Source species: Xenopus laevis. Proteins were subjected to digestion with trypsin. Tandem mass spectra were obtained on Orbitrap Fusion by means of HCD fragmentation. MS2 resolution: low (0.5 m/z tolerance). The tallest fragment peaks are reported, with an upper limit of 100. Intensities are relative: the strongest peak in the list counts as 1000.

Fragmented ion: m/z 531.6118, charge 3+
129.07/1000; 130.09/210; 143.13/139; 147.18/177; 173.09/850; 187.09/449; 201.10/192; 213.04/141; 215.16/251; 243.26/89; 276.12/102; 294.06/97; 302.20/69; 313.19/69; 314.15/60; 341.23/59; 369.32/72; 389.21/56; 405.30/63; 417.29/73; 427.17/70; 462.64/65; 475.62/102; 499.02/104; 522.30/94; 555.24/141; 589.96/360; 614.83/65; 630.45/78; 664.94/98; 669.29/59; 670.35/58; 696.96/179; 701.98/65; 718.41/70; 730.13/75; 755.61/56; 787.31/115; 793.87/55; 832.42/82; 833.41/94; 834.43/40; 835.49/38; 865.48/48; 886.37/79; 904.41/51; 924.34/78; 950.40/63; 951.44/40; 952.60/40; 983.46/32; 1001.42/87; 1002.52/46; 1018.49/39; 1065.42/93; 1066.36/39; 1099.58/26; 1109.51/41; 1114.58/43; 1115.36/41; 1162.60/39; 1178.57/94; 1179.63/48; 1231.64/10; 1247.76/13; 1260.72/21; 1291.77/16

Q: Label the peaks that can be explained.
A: 147.18 -> y1, 294.06 -> y2, 522.30 -> y4, 950.40 -> y8, 475.62 -> y8^2, 1065.42 -> y9, 1178.57 -> y10, 589.96 -> y10^2, 1291.77 -> y11, 696.96 -> y12^2, 201.10 -> b2, 302.20 -> b3, 129.07 -> y1-H2O, 276.12 -> y2-H2O, 405.30 -> y3-H2O, 173.09 -> a2, 951.44 -> y8 13C, 1066.36 -> y9 13C, 1179.63 -> y10 13C

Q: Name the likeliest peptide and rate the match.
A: SLTLLDGENKVEM[Oxidation]K (0.99)

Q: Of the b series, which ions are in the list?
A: b2 and b3.